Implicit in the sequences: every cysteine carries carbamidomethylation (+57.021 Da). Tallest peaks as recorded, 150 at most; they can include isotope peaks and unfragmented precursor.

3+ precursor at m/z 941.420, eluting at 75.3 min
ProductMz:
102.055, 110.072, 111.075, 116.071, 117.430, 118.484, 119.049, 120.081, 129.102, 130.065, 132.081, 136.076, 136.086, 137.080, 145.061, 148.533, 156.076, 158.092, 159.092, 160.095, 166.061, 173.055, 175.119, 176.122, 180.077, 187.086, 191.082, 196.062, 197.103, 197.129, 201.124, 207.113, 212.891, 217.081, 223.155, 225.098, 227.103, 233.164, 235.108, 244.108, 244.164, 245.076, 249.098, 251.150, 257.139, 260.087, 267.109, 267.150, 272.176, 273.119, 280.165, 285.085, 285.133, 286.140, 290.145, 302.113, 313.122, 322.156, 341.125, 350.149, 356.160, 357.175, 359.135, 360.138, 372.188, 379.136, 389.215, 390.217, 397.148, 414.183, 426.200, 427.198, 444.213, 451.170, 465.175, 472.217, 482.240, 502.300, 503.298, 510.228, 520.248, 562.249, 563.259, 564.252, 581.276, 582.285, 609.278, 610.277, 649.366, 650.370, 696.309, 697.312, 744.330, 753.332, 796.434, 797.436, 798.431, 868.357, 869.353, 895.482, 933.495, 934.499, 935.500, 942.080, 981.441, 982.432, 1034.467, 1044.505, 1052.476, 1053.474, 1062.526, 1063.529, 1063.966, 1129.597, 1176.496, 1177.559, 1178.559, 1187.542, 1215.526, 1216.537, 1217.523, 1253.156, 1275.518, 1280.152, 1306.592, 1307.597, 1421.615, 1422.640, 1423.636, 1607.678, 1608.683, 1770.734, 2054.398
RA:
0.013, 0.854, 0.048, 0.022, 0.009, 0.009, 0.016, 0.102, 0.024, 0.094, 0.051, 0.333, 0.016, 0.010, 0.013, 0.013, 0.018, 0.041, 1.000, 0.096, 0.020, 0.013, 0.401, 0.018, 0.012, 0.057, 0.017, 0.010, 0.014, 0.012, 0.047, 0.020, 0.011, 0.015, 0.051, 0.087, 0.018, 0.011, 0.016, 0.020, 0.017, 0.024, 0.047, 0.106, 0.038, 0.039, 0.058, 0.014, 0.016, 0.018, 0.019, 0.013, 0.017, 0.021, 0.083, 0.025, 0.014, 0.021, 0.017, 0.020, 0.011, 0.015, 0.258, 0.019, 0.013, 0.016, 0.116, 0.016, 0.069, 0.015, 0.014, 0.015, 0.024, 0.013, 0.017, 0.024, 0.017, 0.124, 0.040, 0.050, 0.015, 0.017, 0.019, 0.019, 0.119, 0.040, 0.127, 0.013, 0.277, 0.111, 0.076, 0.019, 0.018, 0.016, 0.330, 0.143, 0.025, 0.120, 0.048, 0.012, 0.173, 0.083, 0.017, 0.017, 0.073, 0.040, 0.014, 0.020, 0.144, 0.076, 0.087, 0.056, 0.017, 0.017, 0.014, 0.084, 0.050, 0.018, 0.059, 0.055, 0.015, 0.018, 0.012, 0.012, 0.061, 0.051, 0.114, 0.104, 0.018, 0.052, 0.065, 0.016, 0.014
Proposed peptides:
#1 DGWLHSGDIAYWDEDEHFFIVDR (confidence 50%)
#2 DGWLHSGDLAYWDEDEHFFIVDR (confidence 50%)
The sequence fits with Ile and with Leu.
Precursor neutral mass: 2821.238 Da
Fragment ions (top candidate):
175.119,y1
290.145,y2
389.215,y3
502.300,y4
649.366,y5
796.434,y6
933.495,y7
1062.526,y8
1177.559,y9
1306.592,y10
1421.615,y11
1063.966,y17++
173.055,b2
359.135,b3
472.217,b4
609.278,b5
696.309,b6
753.332,b7
868.357,b8
981.441,b9
1052.476,b10
1215.526,b11
1217.523,b20++
158.092,y1-NH3
273.119,y2-NH3
372.188,y3-NH3
341.125,b3-H2O
1034.467,b10-H2O
145.061,a2
1187.542,a11
197.103,int(HS-CO)
207.113,int(AY-CO)
217.081,int(DE-CO)
223.155,int(LH-CO)
225.098,int(HS)
235.108,int(AY)
244.108,int(GW)
245.076,int(DE)
249.098,int(EH-H2O)
251.150,int(LH)
257.139,int(HF-CO)
260.087,int(SGD)
267.109,int(EH)
285.133,int(HF)
286.140,int(GDI)
302.113,int(WD)
322.156,int(YW-CO)
350.149,int(YW)
357.175,int(GDIA)
397.148,int(HSGD)
465.175,int(YWD)
102.055,imm E
110.072,imm H
120.081,imm F
136.076,imm Y
159.092,imm W
111.075,imm H M+1
137.080,imm Y M+1
160.095,imm W M+1
176.122,y1 M+1
360.138,b3 M+1
390.217,y3 M+1
610.277,b5 M+1
650.370,y5 M+1
697.312,b6 M+1
797.436,y6 M+1
869.353,b8 M+1
934.499,y7 M+1
935.500,y7 M+2
1053.474,b10 M+1
1063.529,y8 M+1
1178.559,y9 M+1
1216.537,b11 M+1
1307.597,y10 M+1

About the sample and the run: The enzyme used for digestion was trypsin. Instrument: Q Exactive; fragmentation: HCD.